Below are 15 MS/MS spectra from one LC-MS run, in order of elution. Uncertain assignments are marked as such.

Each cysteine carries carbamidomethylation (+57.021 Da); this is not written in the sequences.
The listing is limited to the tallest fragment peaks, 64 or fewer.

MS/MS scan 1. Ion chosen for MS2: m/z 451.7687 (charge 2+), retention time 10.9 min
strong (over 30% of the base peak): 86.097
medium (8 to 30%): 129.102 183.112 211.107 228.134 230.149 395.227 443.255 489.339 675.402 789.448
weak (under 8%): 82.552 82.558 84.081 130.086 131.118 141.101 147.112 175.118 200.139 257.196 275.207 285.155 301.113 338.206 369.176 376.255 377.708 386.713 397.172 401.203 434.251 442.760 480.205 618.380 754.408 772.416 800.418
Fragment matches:
ion	m/z
K-NH3 immonium	84.081
L/I immonium	86.097
y1-H2O	129.102
y1-NH3	130.086
y1	147.112
a2	200.139
b2-NH3	211.107
b2	228.134
internal TK	230.149
y2-H2O	257.196
y2	275.207
b3	285.155
internal NGE	301.113
y6++	338.206
y3	376.255
y7-NH3++	386.713
y7++	395.227
b4-NH3	397.172
internal GELT	401.203
prec-H2O++	442.760
prec-NH3++	443.255
y4	489.339
y5	618.380
y6	675.402
y7-NH3	772.416
y7	789.448
Candidate: LNGELTKK
Match probability: 99%
Molecular formula: C39H71N11O13
Calculated mass: 901.5233 Da
Mass error: -0.5 ppm
Bond coverage: 7 of 7
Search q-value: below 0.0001
Stretches of unproven order: none

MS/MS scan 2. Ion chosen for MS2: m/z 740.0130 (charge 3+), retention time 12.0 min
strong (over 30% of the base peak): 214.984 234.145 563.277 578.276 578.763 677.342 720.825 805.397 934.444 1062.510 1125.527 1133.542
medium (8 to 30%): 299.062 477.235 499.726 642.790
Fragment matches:
ion	m/z
y2	234.145
y4	477.235
b9++	499.726
y5	578.276
b11++	578.763
b12++	642.790
y6	677.342
y7	805.397
y8	934.444
y9	1062.510
y10	1133.542
Candidate: HKDGKSEESSAQEQVTNESK
Match probability: 90%
Molecular formula: C88H144N28O39
Calculated mass: 2217.0145 Da
Mass error: +1.2 ppm
Bond coverage: 9 of 19
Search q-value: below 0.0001
Stretches of unproven order: H1-S9, N17-E18, S19-K20

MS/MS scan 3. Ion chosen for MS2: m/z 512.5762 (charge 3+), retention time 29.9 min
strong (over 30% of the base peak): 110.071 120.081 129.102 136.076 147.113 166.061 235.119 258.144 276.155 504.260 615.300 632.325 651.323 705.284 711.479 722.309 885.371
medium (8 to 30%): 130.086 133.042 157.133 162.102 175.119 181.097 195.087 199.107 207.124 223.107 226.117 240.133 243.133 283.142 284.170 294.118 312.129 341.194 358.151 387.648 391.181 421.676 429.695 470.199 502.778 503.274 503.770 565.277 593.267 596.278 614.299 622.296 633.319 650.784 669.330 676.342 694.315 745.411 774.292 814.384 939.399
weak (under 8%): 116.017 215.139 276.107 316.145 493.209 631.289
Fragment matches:
ion	m/z
b2-H2O++	120.081
y1-H2O	129.102
y1-NH3	130.086
C(cam) immonium	133.042
y1	147.113
b2-NH3	240.133
y2-H2O	258.144
y2	276.155
b5++	316.145
b6-NH3++	387.648
y3	391.181
y4	504.260
y5-NH3	615.300
b5	631.289
y5	632.325
y6	745.411
b6-NH3	774.292
Candidate: QKEMNCLQLDEK
Match probability: 99%
Molecular formula: C62H106N18O23S2
Calculated mass: 1534.7120 Da
Mass error: -3.4 ppm
Bond coverage: 7 of 11
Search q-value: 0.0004
Stretches of unproven order: Q1-N5

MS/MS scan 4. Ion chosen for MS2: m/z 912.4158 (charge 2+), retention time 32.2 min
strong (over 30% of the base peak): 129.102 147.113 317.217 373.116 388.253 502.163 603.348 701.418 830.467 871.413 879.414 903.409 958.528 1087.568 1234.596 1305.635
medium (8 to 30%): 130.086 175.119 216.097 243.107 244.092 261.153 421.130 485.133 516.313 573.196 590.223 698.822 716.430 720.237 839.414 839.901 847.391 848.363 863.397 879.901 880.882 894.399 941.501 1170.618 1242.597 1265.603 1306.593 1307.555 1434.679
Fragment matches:
ion	m/z
y1-H2O	129.102
y1-NH3	130.086
y1	147.113
internal SQ	216.097
b2	243.107
y3	317.217
b3-NH3	373.116
y4	388.253
b4-NH3	502.163
y5	516.313
b5-NH3	573.196
b5	590.223
y6	603.348
y7	716.430
b6-NH3	720.237
y8	830.467
prec-H2O++	903.409
y9-NH3	941.501
y9	958.528
y10	1087.568
y11	1234.596
y12	1305.635
y13	1434.679
Candidate: QNM(ox)EAM(ox)EQNLSQAGIK
Match probability: 99%
Molecular formula: C72H122N22O29S2
Calculated mass: 1822.8189 Da
Mass error: -1.0 ppm
Bond coverage: 13 of 15
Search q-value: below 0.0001
Stretches of unproven order: Q1-N2, G14-I15

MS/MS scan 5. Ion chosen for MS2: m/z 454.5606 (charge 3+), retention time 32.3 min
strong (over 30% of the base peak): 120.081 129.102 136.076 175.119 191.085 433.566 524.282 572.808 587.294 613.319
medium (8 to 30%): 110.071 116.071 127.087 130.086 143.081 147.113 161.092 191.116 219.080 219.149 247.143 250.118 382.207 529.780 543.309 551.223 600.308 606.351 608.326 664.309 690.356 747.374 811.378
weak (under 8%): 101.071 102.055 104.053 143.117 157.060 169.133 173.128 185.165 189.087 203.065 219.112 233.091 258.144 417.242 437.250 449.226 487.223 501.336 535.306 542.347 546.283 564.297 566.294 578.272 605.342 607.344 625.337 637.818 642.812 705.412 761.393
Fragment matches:
ion	m/z
E immonium	102.055
a2	161.092
y1	175.119
b2	189.087
y3	417.242
y8++	529.780
y4	546.283
y9++	587.294
y10++	637.818
Candidate: STDNRLEELER
Match probability: 90%
Molecular formula: C54H92N18O23
Calculated mass: 1360.6583 Da
Mass error: +1.2 ppm
Bond coverage: 6 of 10
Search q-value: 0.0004
Stretches of unproven order: N4-E7, L9-E10

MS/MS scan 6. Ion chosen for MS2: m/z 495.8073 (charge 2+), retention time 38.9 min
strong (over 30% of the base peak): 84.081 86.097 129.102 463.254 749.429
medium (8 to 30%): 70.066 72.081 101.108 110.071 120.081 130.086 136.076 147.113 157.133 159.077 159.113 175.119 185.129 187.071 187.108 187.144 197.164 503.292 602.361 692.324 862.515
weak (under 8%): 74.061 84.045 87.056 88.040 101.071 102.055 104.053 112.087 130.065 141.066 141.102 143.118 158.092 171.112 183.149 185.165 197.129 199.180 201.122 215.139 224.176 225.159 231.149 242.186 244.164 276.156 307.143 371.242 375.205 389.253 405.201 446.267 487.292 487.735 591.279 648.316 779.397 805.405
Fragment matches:
ion	m/z
V immonium	72.081
T immonium	74.061
K-NH3 immonium	84.081
L/I immonium	86.097
a1	101.108
R-NH3 immonium	112.087
F immonium	120.081
y1-NH3	158.092
y1	175.119
b2-H2O	224.176
b2-NH3	225.159
b2	242.186
b3-H2O	371.242
b3	389.253
y4	446.267
prec-NH3++	487.292
y5	503.292
b6	602.361
y7	749.429
y8	862.515
Candidate: KLFVGGLTR
Match probability: 99%
Molecular formula: C46H79N13O11
Calculated mass: 989.6022 Da
Mass error: -2.2 ppm
Bond coverage: 7 of 8
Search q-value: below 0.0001
Stretches of unproven order: L7-T8
Looks chimeric with: GELTWEEK [z=2] - y1 147.113, b2 187.071, y2 276.156, y3 405.201, y4 591.279, y5 692.324, y6 805.405

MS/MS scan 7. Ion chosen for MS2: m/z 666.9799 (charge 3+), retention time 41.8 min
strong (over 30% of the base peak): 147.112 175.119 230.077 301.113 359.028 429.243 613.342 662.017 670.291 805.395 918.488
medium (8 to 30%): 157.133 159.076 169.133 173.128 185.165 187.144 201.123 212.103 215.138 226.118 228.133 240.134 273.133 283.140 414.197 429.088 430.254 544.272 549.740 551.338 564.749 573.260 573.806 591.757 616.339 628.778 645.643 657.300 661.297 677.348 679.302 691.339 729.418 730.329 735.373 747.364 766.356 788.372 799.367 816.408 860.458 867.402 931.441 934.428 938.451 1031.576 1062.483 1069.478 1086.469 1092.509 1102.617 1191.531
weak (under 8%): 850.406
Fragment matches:
ion	m/z
y1	175.119
a2	273.133
prec-NH3+++	661.297
b6	730.329
y6	766.356
y7	867.402
y16++	931.441
y8	938.451
y10-CH4SO	1092.509
Candidate: HYVMQAIAM(ox)ATDKTSCR
Match probability: 45%
Other possibilities: HYVM(ox)QAIAMATDKTSCR, probability 40%

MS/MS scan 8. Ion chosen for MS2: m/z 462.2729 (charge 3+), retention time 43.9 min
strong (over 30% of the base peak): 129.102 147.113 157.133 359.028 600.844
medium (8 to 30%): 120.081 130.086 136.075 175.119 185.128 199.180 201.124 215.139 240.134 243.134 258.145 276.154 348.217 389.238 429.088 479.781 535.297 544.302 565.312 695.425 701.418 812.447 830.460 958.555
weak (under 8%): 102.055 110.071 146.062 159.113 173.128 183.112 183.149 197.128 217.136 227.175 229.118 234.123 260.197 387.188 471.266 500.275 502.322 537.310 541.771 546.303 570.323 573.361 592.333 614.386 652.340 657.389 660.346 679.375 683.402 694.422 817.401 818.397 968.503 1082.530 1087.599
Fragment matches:
ion	m/z
E immonium	102.055
y1-H2O	129.102
y1-NH3	130.086
y1	147.113
a2	157.133
b2	185.128
internal LI-CO	199.180
internal IE-CO	215.139
internal LI	227.175
internal IE	243.134
y2-H2O	258.145
y2	276.154
internal EKE	387.188
y3	389.238
y8-NH3++	471.266
y8++	479.781
y4	502.322
y9-H2O++	535.297
y9++	544.302
y5	573.361
y10-NH3++	592.333
y10++	600.844
y11++	657.389
y6-H2O	683.402
y6	701.418
b7	812.447
y7	830.460
y8	958.555
y9	1087.599
Candidate: ALIEKEQALLEK
Match probability: 99%
Molecular formula: C62H109N15O20
Calculated mass: 1383.7973 Da
Mass error: -0.3 ppm
Bond coverage: 11 of 11
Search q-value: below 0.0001
Stretches of unproven order: none

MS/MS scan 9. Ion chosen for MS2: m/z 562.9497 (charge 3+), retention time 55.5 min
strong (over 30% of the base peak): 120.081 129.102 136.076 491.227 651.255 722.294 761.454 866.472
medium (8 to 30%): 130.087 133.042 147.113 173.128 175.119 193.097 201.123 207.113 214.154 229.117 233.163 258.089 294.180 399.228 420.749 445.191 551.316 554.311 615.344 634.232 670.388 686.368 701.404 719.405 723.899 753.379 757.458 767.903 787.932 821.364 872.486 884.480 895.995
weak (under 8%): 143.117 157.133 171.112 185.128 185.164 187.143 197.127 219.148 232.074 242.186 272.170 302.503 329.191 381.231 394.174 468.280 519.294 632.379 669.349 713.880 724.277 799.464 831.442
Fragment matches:
ion	m/z
F immonium	120.081
y1-H2O	129.102
y1-NH3	130.087
C(cam) immonium	133.042
Y immonium	136.076
internal VA-CO	143.117
y1	147.113
internal VA	171.112
internal LS-CO	173.128
internal LS	201.123
internal AC	232.074
internal KI	242.186
internal CP	258.089
y3	394.174
y4	491.227
b4	519.294
b5-NH3	615.344
b5	632.379
y5-NH3	634.232
y5	651.255
b6-H2O	701.404
b6	719.405
y6	722.294
y7	821.364
b7	866.472
Candidate: NKIYLSFVACPCSK
Match probability: 99%
Molecular formula: C75H119N19O21S2
Calculated mass: 1685.8269 Da
Mass error: +0.2 ppm
Bond coverage: 9 of 13
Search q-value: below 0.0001
Stretches of unproven order: N1-Y4, C12-S13

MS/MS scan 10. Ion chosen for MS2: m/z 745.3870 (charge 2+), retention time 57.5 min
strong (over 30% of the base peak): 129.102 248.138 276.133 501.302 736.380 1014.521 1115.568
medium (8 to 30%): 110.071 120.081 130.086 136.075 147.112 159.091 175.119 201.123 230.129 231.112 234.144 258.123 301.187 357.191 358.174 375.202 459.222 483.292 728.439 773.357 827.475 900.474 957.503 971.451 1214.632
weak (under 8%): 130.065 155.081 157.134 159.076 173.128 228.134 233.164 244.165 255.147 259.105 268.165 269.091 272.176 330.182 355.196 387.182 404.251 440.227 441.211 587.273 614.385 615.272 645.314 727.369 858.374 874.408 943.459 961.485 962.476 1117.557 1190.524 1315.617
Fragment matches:
ion	m/z
F immonium	120.081
y1-H2O	129.102
y1-NH3	130.086
y1	147.112
internal PG	155.081
internal TG	159.076
internal VT-CO	173.128
internal VT	201.123
internal NL	228.134
y2	234.144
a2	248.138
b2-H2O	258.123
b2-NH3	259.105
internal LPG	268.165
b2	276.133
internal PGLS	355.196
b3-H2O	357.191
b3-NH3	358.174
b3	375.202
y4	404.251
b4-NH3	459.222
y5-H2O	483.292
y5	501.302
y6	614.385
prec-H2O++	736.380
b9-H2O	858.374
y9	900.474
y10	957.503
b10-H2O	971.451
y11	1014.521
y12	1115.568
y13	1214.632
Candidate: QFVTGGGDNLPGLSK
Match probability: 99%
Molecular formula: C65H104N18O22
Calculated mass: 1488.7573 Da
Mass error: +1.5 ppm
Bond coverage: 10 of 14
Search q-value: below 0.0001
Stretches of unproven order: Q1-F2, G7-N9, G12-L13

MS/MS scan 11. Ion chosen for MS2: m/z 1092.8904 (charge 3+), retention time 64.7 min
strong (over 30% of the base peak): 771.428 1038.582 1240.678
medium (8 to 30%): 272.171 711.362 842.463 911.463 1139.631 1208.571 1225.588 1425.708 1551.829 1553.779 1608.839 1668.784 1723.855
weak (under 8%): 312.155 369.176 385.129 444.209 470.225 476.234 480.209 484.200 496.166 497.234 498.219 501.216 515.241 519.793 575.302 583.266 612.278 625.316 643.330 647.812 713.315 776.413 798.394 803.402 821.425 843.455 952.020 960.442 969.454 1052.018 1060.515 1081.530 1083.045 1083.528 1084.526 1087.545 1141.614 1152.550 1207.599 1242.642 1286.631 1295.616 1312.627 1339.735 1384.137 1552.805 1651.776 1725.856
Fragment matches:
ion	m/z
internal PDV	312.155
internal GPDV	369.176
internal EQVS	444.209
y4	476.234
internal PEEQ	484.200
b5-H2O	497.234
b5-NH3	498.219
b5	515.241
y10++	519.793
y5	575.302
internal PEEQV	583.266
internal PVVEEA	625.316
b6	643.330
b12-H2O++	647.812
y7	771.428
y15++	776.413
y8	842.463
b18-H2O++	960.442
b18++	969.454
y10	1038.582
b20-H2O++	1060.515
y11	1139.631
b11-H2O	1207.599
b11-NH3	1208.571
b11	1225.588
y12	1240.678
b12-NH3	1295.616
b12	1312.627
y13	1339.735
b13	1425.708
y15	1551.829
b14	1553.779
y16	1608.839
b15-NH3	1651.776
b15	1668.784
y17	1723.855
b16	1725.856
Candidate: QGETVKPEEQVSLQDGPDVTTPVAPVVEEAK
Match probability: 99%
Molecular formula: C141H230N36O53
Calculated mass: 3275.6409 Da
Mass error: +2.6 ppm
Bond coverage: 16 of 30
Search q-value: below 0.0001
Stretches of unproven order: Q1-V5, P7-V11, P17-D18, P22-V23, P25-V26, E28-K31

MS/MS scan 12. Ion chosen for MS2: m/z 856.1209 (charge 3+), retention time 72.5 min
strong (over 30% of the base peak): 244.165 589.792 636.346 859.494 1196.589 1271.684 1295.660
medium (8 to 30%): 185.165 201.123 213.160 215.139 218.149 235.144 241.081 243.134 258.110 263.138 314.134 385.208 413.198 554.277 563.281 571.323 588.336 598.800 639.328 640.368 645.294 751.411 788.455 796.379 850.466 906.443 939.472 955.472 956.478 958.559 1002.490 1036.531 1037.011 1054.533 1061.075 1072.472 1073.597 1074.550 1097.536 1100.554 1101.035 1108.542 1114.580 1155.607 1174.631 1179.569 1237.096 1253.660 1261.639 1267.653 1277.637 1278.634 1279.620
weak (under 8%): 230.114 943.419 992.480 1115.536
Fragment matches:
ion	m/z
y2-NH3	201.123
internal LE-CO	215.139
y2	218.149
a2	230.114
b2-NH3	241.081
internal LE	243.134
b2	258.110
internal PTD	314.134
internal LEAA	385.208
b10-H2O++	554.277
b10++	563.281
y6	588.336
b11-H2O++	589.792
b11++	598.800
y13++	636.346
b12-H2O++	639.328
y8	788.455
b15-NH3++	796.379
y9	859.494
y10	958.559
b20++	1054.533
y21++	1061.075
y11	1073.597
y12	1174.631
b11-NH3	1179.569
b11	1196.589
y13-H2O	1253.660
y13	1271.684
b12-H2O	1277.637
b12-NH3	1278.634
b12	1295.660
Candidate: QESTPPRETVAVPTDVASLEAAVAK
Match probability: 99%
Molecular formula: C110H184N30O40
Calculated mass: 2565.3286 Da
Mass error: +4.8 ppm
Bond coverage: 13 of 24
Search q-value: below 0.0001
Stretches of unproven order: Q1-E2, S3-T4, P5-V10, S18-L19, A21-V23, A24-K25

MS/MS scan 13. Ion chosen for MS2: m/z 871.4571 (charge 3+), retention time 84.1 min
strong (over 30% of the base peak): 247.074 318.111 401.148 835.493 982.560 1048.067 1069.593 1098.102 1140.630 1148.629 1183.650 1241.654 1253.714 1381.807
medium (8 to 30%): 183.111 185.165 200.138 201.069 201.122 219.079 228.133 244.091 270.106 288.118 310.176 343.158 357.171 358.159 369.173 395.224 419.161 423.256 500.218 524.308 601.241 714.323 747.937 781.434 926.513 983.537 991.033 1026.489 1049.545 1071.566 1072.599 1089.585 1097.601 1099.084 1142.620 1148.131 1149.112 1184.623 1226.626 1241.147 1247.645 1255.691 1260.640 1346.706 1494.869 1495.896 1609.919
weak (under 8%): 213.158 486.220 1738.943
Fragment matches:
ion	m/z
internal TV-H2O	183.111
internal TV	201.122
a2	219.079
internal NE	244.091
b2	247.074
internal DAT-H2O	270.106
internal DAT	288.118
y2	310.176
b3	318.111
internal VNE	343.158
internal LED	358.159
b4-H2O	401.148
b4	419.161
y3	423.256
internal NELE	486.220
b5-H2O	500.218
y4	524.308
y13++	747.937
y7	835.493
y16++	926.513
y8	982.560
y17++	991.033
y18++	1048.067
y9	1069.593
y19++	1097.601
y19++ M+1	1098.102
y10	1140.630
y20++	1148.131
y20++ M+1	1148.629
y21++	1183.650
y22++	1241.147
y22++ M+1	1241.654
y11	1253.714
y12	1381.807
y13	1494.869
y14	1609.919
y15	1738.943
Candidate: MDATVNELEDIKIASFPTITLYK
Match probability: 99%
Molecular formula: C118H190N26O38S
Calculated mass: 2611.3455 Da
Mass error: +1.5 ppm
Bond coverage: 19 of 22
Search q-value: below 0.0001
Stretches of unproven order: P17-I19, Y22-K23

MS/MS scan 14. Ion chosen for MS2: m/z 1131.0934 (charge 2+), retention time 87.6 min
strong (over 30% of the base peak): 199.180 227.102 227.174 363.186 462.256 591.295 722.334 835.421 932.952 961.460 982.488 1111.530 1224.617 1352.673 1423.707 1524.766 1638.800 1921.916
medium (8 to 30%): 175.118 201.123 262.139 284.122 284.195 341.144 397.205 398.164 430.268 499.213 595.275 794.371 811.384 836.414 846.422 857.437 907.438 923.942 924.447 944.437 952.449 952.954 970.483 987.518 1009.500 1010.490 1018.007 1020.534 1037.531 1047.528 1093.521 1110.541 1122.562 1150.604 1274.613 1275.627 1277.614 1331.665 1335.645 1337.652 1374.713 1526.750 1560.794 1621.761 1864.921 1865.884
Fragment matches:
ion	m/z
a2	199.180
internal VT	201.123
internal PE	227.102
b2	227.174
y2	262.139
internal GPE	284.122
internal LLG	284.195
internal PEN	341.144
y3	363.186
internal LGPE	397.205
internal GPEN	398.164
y4	462.256
y5	591.295
y6	722.334
y14-NH3++	811.384
y7	835.421
y16-H2O++	923.942
y16-NH3++	924.447
y16++	932.952
y17-H2O++	952.449
y17-NH3++	952.954
y17++	961.460
y8	982.488
y18-NH3++	1009.500
y18++	1018.007
b10-NH3	1020.534
y9-H2O	1093.521
y9	1111.530
prec-NH3++	1122.562
y10	1224.617
y11-NH3	1335.645
y11	1352.673
y12	1423.707
y13	1524.766
y14-NH3	1621.761
y14	1638.800
y17	1921.916
Candidate: LLLGPENTAQIEFLMEVTDK
Match probability: 99%
Molecular formula: C101H165N23O33S
Calculated mass: 2260.1661 Da
Mass error: +2.7 ppm
Bond coverage: 16 of 19
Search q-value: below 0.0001
Stretches of unproven order: P5-E6, D19-K20

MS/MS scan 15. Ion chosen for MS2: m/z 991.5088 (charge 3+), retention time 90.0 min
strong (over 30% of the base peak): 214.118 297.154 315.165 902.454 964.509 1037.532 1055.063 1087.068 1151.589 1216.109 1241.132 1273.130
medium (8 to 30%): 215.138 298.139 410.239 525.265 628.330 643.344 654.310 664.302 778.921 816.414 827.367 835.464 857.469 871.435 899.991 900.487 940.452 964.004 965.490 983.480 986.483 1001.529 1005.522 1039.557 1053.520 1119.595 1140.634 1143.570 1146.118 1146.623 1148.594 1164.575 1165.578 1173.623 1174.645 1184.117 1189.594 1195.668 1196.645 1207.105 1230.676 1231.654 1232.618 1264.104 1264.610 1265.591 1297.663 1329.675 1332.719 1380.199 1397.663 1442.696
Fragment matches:
ion	m/z
b2	214.118
internal TL	215.138
b3-H2O	297.154
b3-NH3	298.139
b3	315.165
b4-H2O	410.239
b5-NH3	525.265
y6	643.344
b6-NH3	654.310
y14++	778.921
y15++	835.464
y16++	899.991
y16++ M+1	900.487
y17++	964.004
y17++ M+1	964.509
y9	986.483
y18++	1037.532
y19-CH4SO++	1055.063
y19++	1087.068
y20-CH4SO++	1119.595
y20++	1151.589
b20++	1165.578
y21-CH4SO++	1184.117
y21-H2O++	1207.105
y21++	1216.109
y22-CH4SO++	1241.132
y22-NH3++	1264.610
y22++	1273.130
y23++	1329.675
y24++	1380.199
Candidate: VNTLNEEVM(ox)QEISTILRDVESNPAVR
Match probability: 99%
Molecular formula: C124H210N36O46S
Calculated mass: 2971.4921 Da
Mass error: +4.2 ppm
Bond coverage: 13 of 25
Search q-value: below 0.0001
Stretches of unproven order: V1-N2, S13-R17, D18-E20, S21-R26

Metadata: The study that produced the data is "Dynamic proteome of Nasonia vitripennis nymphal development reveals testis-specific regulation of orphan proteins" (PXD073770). Sample origin: Nasonia vitripennis. The enzyme used for digestion was trypsin. Spectra from Q Exactive HF.